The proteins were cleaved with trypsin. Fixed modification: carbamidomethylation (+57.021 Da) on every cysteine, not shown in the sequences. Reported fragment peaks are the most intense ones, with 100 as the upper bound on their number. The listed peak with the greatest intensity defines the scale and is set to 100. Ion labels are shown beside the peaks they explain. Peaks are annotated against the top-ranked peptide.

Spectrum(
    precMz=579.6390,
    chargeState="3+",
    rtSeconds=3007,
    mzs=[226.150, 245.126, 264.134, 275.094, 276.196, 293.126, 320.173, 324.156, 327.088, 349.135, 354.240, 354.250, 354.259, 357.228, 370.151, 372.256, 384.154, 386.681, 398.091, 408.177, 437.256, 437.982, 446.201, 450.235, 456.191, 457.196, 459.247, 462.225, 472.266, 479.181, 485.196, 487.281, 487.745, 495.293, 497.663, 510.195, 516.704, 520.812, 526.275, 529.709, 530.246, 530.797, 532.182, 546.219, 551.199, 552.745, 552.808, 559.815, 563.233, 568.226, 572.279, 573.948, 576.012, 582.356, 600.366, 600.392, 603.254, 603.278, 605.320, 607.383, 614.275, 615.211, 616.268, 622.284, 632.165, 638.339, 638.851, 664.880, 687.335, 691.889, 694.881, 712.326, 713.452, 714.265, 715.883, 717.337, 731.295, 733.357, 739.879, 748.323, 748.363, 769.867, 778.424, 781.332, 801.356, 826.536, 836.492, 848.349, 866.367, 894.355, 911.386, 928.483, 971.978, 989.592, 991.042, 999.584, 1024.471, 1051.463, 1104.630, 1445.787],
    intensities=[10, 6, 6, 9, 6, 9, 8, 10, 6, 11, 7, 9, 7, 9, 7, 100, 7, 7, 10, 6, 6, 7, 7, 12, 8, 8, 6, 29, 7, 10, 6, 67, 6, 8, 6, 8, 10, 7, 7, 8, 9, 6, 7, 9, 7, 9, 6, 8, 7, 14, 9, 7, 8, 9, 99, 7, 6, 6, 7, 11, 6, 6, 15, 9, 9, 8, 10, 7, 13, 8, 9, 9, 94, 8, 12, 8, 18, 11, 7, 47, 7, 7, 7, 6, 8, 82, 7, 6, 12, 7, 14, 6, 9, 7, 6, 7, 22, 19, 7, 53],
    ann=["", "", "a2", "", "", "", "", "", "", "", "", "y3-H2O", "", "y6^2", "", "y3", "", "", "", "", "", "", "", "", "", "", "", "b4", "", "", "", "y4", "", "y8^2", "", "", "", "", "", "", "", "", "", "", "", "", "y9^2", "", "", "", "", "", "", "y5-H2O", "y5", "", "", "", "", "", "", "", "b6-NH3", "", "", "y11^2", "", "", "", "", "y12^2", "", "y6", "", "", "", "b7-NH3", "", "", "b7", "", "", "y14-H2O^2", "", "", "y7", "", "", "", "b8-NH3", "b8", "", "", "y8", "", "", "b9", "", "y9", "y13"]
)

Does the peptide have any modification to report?
None.

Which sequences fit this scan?
YQGLGNDYLILDPKK
Posterior probability: 0.99
Next best: none

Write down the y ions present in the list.
y3, y4, y5, y6, y7, y8, y9, y11, y12 and y13.

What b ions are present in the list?
b4, b7, b8 and b9.

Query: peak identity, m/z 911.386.
The ion at m/z 911.386 is b8, corresponding to the first 8 residues (YQGLGNDY), charge 1+.